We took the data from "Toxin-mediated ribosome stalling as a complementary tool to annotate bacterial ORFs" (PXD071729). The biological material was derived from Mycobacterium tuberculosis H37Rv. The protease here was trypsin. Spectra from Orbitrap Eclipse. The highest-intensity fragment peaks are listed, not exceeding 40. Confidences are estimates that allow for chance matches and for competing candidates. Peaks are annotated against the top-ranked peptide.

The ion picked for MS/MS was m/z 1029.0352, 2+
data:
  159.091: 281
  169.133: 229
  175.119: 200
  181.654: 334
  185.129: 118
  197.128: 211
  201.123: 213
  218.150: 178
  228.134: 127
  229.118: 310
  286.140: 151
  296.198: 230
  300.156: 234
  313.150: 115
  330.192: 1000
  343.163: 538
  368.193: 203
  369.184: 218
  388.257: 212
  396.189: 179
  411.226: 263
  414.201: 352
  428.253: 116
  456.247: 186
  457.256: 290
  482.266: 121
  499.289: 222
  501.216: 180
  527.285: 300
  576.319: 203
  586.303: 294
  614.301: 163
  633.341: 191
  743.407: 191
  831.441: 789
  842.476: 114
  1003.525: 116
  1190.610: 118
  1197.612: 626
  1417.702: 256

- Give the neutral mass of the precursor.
  Mass (neutral) 2056.056 Da, computed as (m/z − 1.00728) × 2.

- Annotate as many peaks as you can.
  y2+ 218.15, y4+ 388.26, y6+ 576.32, y7+ 633.34, y9+ 831.44, y11+ 1003.53, y15+ 1417.70, b3+ 228.13, b4+ 343.16, b5+ 456.25, b6+ 527.29, y2-NH3+ 201.12, a5+ 428.25, a6+ 499.29, int. GID 286.14, int. DLA 300.16, int. PTGG 313.15, int. PTGGMG 501.22

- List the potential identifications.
  GGIDLAILDGEATPTGGMGIAK [99%]

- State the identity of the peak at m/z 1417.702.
  Identity of m/z 1417.702: y15+ - the last 15 residues (LDGEATPTGGMGIAK), charge 1+.

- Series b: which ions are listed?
  b3, b4, b5 and b6.